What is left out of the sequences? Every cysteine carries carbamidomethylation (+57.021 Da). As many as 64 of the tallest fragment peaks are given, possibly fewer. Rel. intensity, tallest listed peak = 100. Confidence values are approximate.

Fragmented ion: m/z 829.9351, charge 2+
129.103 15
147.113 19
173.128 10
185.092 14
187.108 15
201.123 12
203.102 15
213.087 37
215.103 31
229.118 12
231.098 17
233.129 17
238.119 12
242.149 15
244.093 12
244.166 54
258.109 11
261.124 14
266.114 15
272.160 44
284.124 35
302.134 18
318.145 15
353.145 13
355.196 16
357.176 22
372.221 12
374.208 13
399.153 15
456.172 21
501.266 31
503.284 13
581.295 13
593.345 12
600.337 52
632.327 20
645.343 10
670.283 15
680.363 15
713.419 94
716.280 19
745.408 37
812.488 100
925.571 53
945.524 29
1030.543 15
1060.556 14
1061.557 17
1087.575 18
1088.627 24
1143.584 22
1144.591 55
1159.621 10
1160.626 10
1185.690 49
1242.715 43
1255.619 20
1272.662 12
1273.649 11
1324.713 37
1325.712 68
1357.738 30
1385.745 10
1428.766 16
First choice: ETADGPYLVIVEQPK
Conf.: very strong, 99%
Close rivals: nothing close
PTMs: none
Theoretical neutral mass: 1657.8563 Da
Mass error: -0.4 ppm
Species: Homo sapiens
Residues whose order the peaks leave open: E1-T2
What each peak is:
147.113,y1
244.166,y2
372.221,y3
501.266,y4
600.337,y5
713.419,y6
812.488,y7
925.571,y8
1088.627,y9
1185.690,y10
593.345,y10^2
1242.715,y11
1357.738,y12
1428.766,y13
231.098,b2
302.134,b3
129.103,y1-H2O
355.196,y3-NH3
213.087,b2-H2O
284.124,b3-H2O
399.153,b4-H2O
456.172,b5-H2O
203.102,a2
201.123,int VE-CO
229.118,int VE
233.129,int PY-CO
244.093,int ADG
258.109,int EQ
261.124,int PY
318.145,int GPY
357.176,int VEQ
374.208,int PYL

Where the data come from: The sample under study is from Homo sapiens. Recorded for this sample: run type: fraction series; strain: Hep3B; material: cells; health: hepatocellular carcinoma; method: Q Exactive, data-dependent LC-MS/MS; fraction: fraction 24. Precursor fragmentation: HCD.